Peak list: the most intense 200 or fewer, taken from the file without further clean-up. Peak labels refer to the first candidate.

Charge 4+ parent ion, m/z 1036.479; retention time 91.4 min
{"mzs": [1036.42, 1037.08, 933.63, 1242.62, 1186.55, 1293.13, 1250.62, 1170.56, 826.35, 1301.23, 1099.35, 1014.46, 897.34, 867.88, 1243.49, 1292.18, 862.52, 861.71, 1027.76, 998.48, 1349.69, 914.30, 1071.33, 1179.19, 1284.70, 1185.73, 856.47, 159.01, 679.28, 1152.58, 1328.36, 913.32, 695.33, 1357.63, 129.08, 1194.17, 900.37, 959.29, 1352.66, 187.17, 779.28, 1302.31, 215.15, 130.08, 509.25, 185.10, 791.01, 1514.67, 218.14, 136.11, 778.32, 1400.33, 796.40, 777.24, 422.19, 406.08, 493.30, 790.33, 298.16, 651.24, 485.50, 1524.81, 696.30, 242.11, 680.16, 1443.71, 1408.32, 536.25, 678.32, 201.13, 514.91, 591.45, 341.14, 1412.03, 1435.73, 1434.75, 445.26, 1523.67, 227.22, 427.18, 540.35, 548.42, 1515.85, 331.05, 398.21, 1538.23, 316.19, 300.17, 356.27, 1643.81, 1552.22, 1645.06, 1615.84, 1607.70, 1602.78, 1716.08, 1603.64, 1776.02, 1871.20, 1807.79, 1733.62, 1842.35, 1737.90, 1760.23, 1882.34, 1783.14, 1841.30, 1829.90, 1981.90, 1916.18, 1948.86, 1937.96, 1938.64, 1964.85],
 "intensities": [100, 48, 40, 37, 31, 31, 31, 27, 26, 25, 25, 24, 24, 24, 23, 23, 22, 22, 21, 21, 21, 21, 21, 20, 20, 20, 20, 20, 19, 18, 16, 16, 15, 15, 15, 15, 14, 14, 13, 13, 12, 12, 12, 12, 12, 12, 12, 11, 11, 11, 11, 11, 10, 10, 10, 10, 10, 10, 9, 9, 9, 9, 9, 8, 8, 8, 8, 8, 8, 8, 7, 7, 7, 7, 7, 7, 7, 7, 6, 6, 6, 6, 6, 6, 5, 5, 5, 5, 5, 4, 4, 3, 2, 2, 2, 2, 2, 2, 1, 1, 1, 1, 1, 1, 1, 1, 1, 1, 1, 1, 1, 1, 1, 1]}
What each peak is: y2 +AK at 218.14, y4 +GM at 406.08, y5 +S at 493.30, y6 +W at 679.28, y7 +F at 826.35, y8 +A at 897.34, y9 +T at 998.48, y10 +T at 1099.35, y11 +A at 1170.56, y16 at 1643.81, y23++ at 1242.62, y27++ at 1523.67, b3 +IGE at 300.17, b5 +VH at 536.25, b6 +D at 651.24, b8 +GA at 779.28, b21++ at 1194.17, b21+++ at 796.40, b22++ +I at 1250.62, b23++ +T at 1301.23, b23+++ at 867.88, b24++ +I at 1357.63, b25++ +T at 1408.32, y1-H2O at 129.08, y2-NH3 at 201.13, y15-H2O at 1524.81, y32-H2O++ at 1737.90, b23-H2O++ at 1292.18, immonium W at 159.01, y6 M+1 at 680.16
ID: IGEVHDGAATM(ox)DWMEQEQERGITITSAATTAFWSGMAK, more likely than not / IGEVHDGAATMDWM(ox)EQEQERGITITSAATTAFWSGMAK, less likely
Observed mass: 4141.887 Da

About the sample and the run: Proteins were cut into peptides with trypsin. Recorded with HCD fragmentation (instrument: Orbitrap Fusion). Expect fragment mass errors of up to 0.5 m/z.